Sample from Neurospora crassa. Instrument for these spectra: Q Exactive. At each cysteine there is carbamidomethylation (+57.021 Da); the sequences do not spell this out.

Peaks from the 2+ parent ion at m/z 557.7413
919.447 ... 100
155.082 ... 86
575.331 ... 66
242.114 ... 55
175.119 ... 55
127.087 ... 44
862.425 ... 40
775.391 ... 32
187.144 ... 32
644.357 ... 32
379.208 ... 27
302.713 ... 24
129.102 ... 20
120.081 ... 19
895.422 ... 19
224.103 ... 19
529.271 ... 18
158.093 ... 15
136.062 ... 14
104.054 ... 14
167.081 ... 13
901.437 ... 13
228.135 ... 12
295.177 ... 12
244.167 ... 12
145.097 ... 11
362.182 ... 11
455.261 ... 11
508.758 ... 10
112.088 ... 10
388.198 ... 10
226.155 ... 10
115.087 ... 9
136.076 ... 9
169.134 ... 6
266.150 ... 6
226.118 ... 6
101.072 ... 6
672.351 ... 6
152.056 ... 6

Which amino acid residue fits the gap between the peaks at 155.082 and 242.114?
The observed gap, 87.032, agrees with the residue mass of serine (S), 87.032.

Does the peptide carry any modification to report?
Yes. Mods: phosphorylation on S5.

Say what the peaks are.
  175.12 y1
  379.21 y3
  575.33 y5
  155.08 b2
  242.11 b3
  158.09 y1-NH3
  362.18 y3-NH3
  644.36 y6-H3PO4
  775.39 y7-H3PO4
  388.20 y7-H3PO4^2+
  862.43 y8-H3PO4
  919.45 y9-H3PO4
  224.10 b3-H2O
  127.09 a2
  508.76 p-H3PO4^2+
  104.05 M immonium
  112.09 R-NH3 immonium
  120.08 F immonium

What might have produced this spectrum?
PGSMS(+79.97)PVGFR
How sure: confident

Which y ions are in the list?
y1, y3 and y5.